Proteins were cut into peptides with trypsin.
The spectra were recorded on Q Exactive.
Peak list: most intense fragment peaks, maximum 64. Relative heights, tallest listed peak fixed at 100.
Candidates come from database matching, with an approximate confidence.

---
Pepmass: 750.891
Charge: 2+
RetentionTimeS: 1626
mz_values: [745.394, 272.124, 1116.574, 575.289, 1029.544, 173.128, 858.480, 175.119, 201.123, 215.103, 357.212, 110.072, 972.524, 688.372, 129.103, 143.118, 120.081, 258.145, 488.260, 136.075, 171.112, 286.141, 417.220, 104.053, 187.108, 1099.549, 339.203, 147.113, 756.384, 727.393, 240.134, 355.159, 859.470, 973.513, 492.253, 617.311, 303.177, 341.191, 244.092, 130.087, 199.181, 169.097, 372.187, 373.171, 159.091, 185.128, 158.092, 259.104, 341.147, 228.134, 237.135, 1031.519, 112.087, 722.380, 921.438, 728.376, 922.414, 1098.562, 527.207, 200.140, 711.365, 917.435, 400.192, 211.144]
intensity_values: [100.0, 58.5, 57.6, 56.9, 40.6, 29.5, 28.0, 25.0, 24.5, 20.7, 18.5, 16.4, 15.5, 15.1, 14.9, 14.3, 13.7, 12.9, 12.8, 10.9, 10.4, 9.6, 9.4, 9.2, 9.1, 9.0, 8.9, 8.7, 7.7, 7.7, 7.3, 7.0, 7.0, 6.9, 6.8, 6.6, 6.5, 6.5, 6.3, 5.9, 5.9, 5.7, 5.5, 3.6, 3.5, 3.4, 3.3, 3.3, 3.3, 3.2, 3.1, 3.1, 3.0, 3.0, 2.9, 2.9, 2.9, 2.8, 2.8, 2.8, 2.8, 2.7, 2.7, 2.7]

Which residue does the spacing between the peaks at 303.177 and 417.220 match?
Delta = 114.043; match: asparagine (N) (residue mass 114.043).

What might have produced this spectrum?
VDGLSGNLGISANQR
Probability: 0.99

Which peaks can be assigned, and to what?
112.09 R-NH3 immonium; 143.12 int(GL-CO); 158.09 y1-NH3; 171.11 int(GL); 173.13 int(LS-CO); 175.12 y1; 187.11 a2; 200.14 int(NL-CO); 201.12 int(LS); 215.10 b2; 228.13 int(NL); 240.13 int(GLS-H2O); 258.15 int(GLS); 259.10 int(SGN); 272.12 b3; 286.14 int(DGL); 303.18 y2; 372.19 int(LSGN); 373.17 int(DGLS); 400.19 y3-NH3; 417.22 y3; 488.26 y4; 575.29 y5; 688.37 y6; 745.39 y7; 756.38 b8; 858.48 y8; 972.52 y9; 1029.54 y10; 1098.56 y11-H2O; 1099.55 y11-NH3; 1116.57 y11

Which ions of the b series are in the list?
b2, b3 and b8.